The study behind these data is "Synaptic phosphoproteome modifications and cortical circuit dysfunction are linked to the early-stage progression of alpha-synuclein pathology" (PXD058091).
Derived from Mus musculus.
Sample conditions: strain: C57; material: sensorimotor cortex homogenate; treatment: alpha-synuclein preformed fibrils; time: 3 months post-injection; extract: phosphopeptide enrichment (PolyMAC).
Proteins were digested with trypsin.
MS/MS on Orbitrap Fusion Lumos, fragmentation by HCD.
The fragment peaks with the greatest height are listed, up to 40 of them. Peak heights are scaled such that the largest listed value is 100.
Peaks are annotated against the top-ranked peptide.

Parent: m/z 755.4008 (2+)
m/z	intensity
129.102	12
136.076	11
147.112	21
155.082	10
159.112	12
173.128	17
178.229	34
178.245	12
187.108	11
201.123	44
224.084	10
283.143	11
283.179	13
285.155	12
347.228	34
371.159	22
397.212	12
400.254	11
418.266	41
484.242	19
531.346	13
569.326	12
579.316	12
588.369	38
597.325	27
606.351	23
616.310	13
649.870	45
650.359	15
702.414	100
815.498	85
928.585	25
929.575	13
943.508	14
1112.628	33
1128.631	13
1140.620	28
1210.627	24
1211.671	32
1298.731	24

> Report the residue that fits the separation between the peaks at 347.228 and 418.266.
Observed 71.038, residue mass 71.037, matched to alanine (A).

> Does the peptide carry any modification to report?
Yes. Modification entry: phosphorylation on S4.

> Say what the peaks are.
mz,ion
147.112,y1 +K
347.228,y3 +SL
418.266,y4 +A
531.346,y5 +I
588.369,y6 +G
702.414,y7 +N
815.498,y8 +I
928.585,y9 +L
201.123,b2 +IS
129.102,y1-H2O
400.254,y4-H2O
1112.628,y11-H3PO4
606.351,y12-H3PO4++
1298.731,y13-H3PO4
649.870,y13-H3PO4++
484.242,b5-H3PO4
597.325,b6-H3PO4
173.128,a2
159.112,internal-SV-CO
187.108,internal-SV
285.155,internal-ING

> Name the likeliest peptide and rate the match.
ISVS(ph)DLINGIASLK, almost certain, 99%

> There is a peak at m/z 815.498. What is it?
The peak at m/z 815.498 is the ion y8, which here means the last 8 residues (INGIASLK), charge 1+.

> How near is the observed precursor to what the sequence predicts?
The error is +1.3 ppm relative to the theoretical m/z of 755.3998.

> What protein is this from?
Leukocyte surface antigen CD47 (Cd47, Q61735), residues 86 to 99.